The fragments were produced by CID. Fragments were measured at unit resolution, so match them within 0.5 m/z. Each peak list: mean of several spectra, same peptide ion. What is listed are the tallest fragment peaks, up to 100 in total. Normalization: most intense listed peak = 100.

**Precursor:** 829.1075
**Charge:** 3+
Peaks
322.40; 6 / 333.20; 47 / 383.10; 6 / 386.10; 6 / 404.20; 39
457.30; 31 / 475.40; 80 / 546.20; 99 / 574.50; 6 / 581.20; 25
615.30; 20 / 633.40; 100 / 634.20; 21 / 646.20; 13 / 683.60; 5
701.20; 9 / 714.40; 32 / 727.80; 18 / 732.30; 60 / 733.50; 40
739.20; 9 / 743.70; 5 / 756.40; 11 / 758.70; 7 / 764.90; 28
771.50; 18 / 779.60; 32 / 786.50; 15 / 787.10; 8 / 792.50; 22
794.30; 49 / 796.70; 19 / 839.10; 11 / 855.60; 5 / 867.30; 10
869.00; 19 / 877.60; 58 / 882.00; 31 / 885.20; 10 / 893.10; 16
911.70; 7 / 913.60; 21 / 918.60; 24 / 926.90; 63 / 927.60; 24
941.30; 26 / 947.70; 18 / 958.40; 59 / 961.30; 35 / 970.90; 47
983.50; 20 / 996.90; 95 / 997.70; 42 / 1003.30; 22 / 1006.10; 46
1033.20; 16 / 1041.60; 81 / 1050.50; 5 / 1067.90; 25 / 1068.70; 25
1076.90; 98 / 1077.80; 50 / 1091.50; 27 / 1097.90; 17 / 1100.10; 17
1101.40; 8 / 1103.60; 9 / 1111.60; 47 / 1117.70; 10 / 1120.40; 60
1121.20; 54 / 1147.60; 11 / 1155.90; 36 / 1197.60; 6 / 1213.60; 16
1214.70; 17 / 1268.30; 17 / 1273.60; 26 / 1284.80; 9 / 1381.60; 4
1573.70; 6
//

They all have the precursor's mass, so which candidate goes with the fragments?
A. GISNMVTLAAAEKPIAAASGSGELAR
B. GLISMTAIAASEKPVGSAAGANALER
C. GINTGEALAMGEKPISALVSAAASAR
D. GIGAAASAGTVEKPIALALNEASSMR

Choose C, GINTGEALAMGEKPISALVSAAASAR.

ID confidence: very high, 99%
Peak identities: 322.40 b7++, 333.20 y3+, 404.20 y4+, 475.40 y5+, 546.20 y6+, 633.40 y7+, 732.30 y8+, 756.40 b8+, 764.90 y16++, 877.60 b18++, 926.90 b19++, 958.40 b10+, 970.90 b20++, 1003.30 y11+, 1006.10 b21++, 1041.60 b22++, 1050.50 y22++, 1076.90 b23++, 1101.40 y23++, 1111.60 b24-H2O++, 1120.40 b24++, 1155.90 b25++, 1213.60 y13+, 1214.70 y25++